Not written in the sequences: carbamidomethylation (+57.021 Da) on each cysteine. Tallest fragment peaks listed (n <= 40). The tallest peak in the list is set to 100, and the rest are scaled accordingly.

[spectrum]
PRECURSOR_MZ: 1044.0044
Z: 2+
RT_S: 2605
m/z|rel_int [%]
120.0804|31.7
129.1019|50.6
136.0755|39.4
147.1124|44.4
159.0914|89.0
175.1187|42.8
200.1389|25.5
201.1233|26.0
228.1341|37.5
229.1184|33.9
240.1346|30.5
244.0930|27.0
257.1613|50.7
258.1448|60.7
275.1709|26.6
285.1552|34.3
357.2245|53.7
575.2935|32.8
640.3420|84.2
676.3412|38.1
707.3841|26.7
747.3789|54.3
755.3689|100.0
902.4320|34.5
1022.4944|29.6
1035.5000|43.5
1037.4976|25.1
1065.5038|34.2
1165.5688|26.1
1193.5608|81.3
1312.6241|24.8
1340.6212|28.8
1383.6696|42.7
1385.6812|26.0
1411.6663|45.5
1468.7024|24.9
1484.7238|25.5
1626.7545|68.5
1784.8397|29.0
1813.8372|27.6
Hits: {"TVRPADDFYQFATGGWQK": 0.99}
PTMs: none; Precursor error: +1.6 ppm; Matched intensity: 70%; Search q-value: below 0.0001
Marked peaks:
mz,ion
120.08,F immonium
129.10,y1-H2O
136.08,Y immonium
147.11,y1
159.09,W immonium
201.12,b2
257.16,y2-H2O
258.14,y2-NH3
275.17,y2
357.22,b3
575.29,y5
640.34,b6
676.34,y6
747.38,y7
755.37,b7
902.43,b8
1065.50,b9
1165.57,a10
1193.56,b10
1312.62,a11
1340.62,b11
1383.67,a12
1411.67,b12
1626.75,b15

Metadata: Derived from Prevotella intermedia ATCC 25611 = DSM 20706. The sample: strain: ATCC 25611; medium: brain-heart infusion and tryptic soy broth with hemin, vitamin K and cysteine; time: 24 h growth. Cleavage enzyme: trypsin. Acquisition instrument: Orbitrap Fusion Lumos.